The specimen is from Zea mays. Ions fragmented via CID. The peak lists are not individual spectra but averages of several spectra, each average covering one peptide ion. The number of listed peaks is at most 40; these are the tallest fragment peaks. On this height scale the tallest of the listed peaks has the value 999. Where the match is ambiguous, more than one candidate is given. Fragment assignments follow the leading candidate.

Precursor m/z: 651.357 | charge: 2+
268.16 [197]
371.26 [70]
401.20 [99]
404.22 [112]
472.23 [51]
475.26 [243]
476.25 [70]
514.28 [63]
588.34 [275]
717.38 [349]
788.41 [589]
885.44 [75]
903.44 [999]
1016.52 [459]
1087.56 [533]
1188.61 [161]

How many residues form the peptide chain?
Number of residues: 12.

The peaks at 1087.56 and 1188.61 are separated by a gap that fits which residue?
Difference 101.05, in line with threonine (T) (residue mass 101.05).

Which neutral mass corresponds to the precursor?
By the relation M = (m/z − 1.00728) × 2, M is 1300.699 Da.

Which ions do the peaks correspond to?
903.44 y8
788.41 y7
1087.56 y10
1016.52 y9
717.38 y6
588.34 y5
475.26 y4
268.16 b3-H2O
1188.61 y11
404.22 y3
401.20 int. TALD
885.44 y8-H2O
476.25 y4 isotope
514.28 b5

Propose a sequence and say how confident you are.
{"ITALDAELATQR": "confident"}

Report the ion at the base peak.
mz=903.44; ion=y8; description=the last 8 residues (DAELATQR), charge 1+